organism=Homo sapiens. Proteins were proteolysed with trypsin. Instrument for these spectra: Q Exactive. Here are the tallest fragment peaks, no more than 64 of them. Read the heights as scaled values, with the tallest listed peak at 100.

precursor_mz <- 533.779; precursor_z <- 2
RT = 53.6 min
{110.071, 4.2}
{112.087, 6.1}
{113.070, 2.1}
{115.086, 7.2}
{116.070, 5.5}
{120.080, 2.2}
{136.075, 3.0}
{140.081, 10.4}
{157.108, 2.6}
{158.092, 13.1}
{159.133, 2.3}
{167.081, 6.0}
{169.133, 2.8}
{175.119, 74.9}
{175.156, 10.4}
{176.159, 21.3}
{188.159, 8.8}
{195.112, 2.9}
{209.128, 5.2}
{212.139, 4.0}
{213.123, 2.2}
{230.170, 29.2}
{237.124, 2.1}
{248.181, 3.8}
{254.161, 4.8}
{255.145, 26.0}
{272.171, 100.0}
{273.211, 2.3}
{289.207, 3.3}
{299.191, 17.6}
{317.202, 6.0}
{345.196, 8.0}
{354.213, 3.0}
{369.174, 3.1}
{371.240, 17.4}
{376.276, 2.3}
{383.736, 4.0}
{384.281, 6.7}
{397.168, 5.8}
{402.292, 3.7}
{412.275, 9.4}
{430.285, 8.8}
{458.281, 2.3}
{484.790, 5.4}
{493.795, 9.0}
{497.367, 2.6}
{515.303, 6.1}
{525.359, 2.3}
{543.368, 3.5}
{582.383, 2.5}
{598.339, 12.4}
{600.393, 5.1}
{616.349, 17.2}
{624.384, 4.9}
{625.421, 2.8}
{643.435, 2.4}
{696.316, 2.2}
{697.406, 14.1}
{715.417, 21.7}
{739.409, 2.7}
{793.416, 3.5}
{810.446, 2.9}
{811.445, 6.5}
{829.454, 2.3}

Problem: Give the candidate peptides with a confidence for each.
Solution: (+229.16)-S(+79.97)LADVPR [secure, 99%]

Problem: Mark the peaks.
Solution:
- imm R-17, 112.087
- y(1)-18, 157.108
- y(1)-17, 158.092
- y(1), 175.119
- intact tag, 230.170
- y(2)-18, 254.161
- y(2)-17, 255.145
- y(2), 272.171
- y(3)-17, 354.213
- a(1), 369.174
- y(3), 371.240
- b(1), 397.168
- b(2)-98, 412.275
- p-98^2+, 484.790
- b(4)-98, 598.339
- b(4), 696.316
- b(5)-98, 697.406

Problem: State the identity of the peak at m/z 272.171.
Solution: m/z: 272.171 | Ion: y(2) | Description: the last 2 residues (PR), charge 1+